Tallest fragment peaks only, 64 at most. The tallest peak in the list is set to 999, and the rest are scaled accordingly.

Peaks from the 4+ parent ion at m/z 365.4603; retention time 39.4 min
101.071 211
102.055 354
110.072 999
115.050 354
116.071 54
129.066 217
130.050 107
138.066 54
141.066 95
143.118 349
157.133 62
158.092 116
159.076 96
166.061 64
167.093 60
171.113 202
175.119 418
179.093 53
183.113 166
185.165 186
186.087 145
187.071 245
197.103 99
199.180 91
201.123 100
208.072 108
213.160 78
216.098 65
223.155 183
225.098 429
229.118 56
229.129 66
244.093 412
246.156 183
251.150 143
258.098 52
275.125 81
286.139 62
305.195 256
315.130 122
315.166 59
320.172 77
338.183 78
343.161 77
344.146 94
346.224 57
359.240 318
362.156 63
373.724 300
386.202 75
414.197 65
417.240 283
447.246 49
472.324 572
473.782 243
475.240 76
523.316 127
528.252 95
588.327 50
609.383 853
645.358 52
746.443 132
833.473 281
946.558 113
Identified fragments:
mz,ion
110.072,immonium H
609.383,y5
472.324,y4
225.098,internal SH
175.119,y1
244.093,internal GGE
102.055,immonium E
115.050,internal GG
143.118,a2
359.240,y3
373.724,y6²⁺
417.240,y7²⁺
833.473,y7
305.195,y5²⁺
187.071,internal GE
473.782,y8²⁺
129.066,internal AG
101.071,internal AG-CO
171.113,b2
185.165,internal VL-CO
223.155,internal HI-CO
246.156,y2
183.113,internal LS-H2O
186.087,internal AGG
251.150,internal HI
746.443,y6
523.316,y9²⁺
315.130,internal AGGE
158.092,y1-NH3
946.558,y8
201.123,internal LS
197.103,internal SH-CO
159.076,internal GE-CO
344.146,internal SHH-H2O
275.125,internal HH
213.160,internal VL
338.183,internal LSH
320.172,internal LSH-H2O
343.161,internal GGEV
475.240,internal LSHH
386.202,a5
229.129,y2-NH3
414.197,b5
362.156,internal SHH
286.139,internal GEV
229.118,internal EV
Ranking:
- VAGGEVLSHHIIAR, 99%
Modified residues: none
Chemical formula: C64H107N21O18
Theoretical neutral mass: 1457.8103 Da
Error: +1.2 ppm
Protein: Carboxysome shell protein CcmK2 (ccmK2, Q03511)
Position in protein: 67-80
Residues whose order the peaks leave open: V1-A2, G3-E5

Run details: Biological source: Synechococcus elongatus PCC 7942 = FACHB-805. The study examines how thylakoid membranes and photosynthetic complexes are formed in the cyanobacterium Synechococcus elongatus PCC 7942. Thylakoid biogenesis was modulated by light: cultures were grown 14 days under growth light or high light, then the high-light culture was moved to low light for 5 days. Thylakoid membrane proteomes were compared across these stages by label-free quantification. Sample details: strain: PCC 7942; material: isolated thylakoid membranes; genotype: wild type; medium: BG11; treatment: growth light (40 µmol photons m-2 s-1); time: 14 days. Cleavage enzyme: trypsin. Mass spectrometer: Q Exactive.